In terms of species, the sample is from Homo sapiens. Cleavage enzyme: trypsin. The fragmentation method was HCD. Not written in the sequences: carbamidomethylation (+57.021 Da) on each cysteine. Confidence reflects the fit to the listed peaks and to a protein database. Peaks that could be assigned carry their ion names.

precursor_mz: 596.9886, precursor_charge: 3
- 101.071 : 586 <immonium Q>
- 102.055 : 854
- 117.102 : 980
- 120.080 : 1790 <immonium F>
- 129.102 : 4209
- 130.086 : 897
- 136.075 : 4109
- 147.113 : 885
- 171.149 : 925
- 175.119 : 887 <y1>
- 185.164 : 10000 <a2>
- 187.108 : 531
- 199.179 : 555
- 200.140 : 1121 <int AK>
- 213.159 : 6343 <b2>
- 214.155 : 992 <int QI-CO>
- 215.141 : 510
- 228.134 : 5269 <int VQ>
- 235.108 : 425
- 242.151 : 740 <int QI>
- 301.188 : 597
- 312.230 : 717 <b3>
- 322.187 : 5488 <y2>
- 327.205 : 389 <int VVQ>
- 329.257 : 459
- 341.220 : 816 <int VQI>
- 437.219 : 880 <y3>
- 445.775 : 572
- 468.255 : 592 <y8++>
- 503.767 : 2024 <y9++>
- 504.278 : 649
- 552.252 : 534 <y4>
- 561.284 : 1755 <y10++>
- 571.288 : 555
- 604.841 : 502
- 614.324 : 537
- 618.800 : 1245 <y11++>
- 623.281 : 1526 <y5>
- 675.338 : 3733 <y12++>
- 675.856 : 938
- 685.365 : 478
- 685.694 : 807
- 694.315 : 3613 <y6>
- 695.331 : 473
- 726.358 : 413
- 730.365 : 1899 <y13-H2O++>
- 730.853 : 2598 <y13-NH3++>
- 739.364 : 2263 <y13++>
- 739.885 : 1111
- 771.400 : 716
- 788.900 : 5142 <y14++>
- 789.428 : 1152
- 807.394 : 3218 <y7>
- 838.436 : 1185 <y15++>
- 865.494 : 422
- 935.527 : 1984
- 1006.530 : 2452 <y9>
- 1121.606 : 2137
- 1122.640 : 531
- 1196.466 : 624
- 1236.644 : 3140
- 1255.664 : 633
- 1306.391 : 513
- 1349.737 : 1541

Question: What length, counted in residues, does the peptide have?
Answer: 16 residues long.

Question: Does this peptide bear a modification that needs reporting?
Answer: Yep: deamidation on N7.

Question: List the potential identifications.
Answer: LVVQIDN(deam)AKLAADDFR
Estimated confidence: 99%

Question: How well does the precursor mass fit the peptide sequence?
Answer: Theoretical m/z = 596.9879, thus error = +1.2 ppm.

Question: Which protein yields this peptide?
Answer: Keratin, type I cuticular Ha1 (KRT31, Q15323), residues 127 to 142; it is shared, with other genes numbering 1.

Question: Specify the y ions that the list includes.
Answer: y1, y2, y3, y4, y5, y6, y7, y8, y9, y10, y11, y12, y13, y14 and y15.

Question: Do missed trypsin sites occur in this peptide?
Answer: The enzyme failed to cut after K9, giving a count of 1.